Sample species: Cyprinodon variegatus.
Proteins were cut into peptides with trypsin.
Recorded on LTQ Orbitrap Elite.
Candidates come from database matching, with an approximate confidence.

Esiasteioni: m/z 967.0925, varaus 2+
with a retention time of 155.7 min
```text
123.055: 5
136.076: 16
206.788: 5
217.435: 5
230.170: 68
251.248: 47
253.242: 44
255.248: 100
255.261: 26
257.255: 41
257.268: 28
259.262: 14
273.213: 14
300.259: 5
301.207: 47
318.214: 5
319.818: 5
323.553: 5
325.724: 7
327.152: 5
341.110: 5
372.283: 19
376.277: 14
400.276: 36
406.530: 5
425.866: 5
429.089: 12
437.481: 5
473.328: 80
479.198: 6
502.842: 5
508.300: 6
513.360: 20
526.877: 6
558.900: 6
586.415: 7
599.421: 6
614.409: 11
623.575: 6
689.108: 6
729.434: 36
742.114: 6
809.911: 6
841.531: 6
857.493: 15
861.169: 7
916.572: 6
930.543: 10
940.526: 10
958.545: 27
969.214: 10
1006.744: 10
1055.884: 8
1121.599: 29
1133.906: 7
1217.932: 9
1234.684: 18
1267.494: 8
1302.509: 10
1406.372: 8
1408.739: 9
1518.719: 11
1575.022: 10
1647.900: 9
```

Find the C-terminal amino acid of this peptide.
Lysine, i.e. K.

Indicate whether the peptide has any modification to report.
Yes. Mods: a TMT 6/10/11-plex tag on the N-terminus and a TMT 6/10/11-plex tag on K13.

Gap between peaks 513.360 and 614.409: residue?
A difference of 101.049 is observed; it matches threonine (T), residue mass 101.048.

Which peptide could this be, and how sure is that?
[+229.1629]-AVLTDQTYLLLPK[+229.1629]
Confidence: 0.99

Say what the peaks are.
| m/z | ion |
|---|---|
| 473.328 | y2 |
| 230.170 | intact tag |
| 301.207 | b1 |
| 400.276 | b2 |
| 729.434 | b5 |
| 1121.599 | b8 |
| 958.545 | b7 |
| 513.360 | b3 |
| 372.283 | a2 |
| 1234.684 | b9 |
| 136.076 | imm. Y |
| 857.493 | b6 |
| 273.213 | a1 |
| 376.277 | y1 |
| 614.409 | b4 |
| 940.526 | b7-18 |
| 930.543 | a7 |
| 586.415 | y3 |

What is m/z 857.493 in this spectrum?
The identity of the m/z 857.493 peak is b6: the first 6 residues (AVLTDQ), charge 1+.

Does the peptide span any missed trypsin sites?
Missed cleavages: none.

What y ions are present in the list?
y1, y2 and y3.